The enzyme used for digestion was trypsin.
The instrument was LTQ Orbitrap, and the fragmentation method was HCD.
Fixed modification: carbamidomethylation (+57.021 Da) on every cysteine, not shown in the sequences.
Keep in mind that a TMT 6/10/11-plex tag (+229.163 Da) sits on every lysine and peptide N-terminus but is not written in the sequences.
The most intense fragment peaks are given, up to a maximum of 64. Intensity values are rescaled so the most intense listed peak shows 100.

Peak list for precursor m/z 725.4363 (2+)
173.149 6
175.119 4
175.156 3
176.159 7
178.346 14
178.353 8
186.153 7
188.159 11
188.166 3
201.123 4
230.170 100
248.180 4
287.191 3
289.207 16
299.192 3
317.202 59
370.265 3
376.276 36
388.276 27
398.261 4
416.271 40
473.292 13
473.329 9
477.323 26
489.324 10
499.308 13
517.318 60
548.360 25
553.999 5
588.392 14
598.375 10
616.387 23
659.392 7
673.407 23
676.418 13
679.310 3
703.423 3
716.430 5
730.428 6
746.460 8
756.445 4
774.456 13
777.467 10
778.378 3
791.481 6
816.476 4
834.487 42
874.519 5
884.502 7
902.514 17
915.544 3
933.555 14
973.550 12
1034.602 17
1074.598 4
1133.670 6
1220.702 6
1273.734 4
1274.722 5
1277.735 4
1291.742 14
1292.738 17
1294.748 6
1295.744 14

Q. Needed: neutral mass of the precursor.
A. 1448.858 Da = 2 × (m/z − 1.00728).

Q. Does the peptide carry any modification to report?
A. No.

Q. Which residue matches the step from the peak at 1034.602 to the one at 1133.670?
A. Subtraction gives 99.068, which matches the residue mass of valine (V) (99.068).

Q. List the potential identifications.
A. SVTVGTQATK
Probability correct: 0.99

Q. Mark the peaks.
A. 376.276 is y1, 477.323 is y2, 548.360 is y3, 676.418 is y4, 777.467 is y5, 834.487 is y6, 933.555 is y7, 1034.602 is y8, 1133.670 is y9, 317.202 is b1, 416.271 is b2, 517.318 is b3, 616.387 is b4, 673.407 is b5, 774.456 is b6, 902.514 is b7, 973.550 is b8, 1074.598 is b9, 659.392 is y4-NH3, 816.476 is y6-H2O, 915.544 is y7-H2O, 398.261 is b2-H2O, 499.308 is b3-H2O, 598.375 is b4-H2O, 756.445 is b6-H2O, 884.502 is b7-H2O, 289.207 is a1, 388.276 is a2, 489.324 is a3, 588.392 is a4, 746.460 is a6, 874.519 is a7, 716.430 is p-H2O(2+), 201.123 is int(VT), 230.170 is tag ion

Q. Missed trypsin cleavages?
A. No missed cleavages.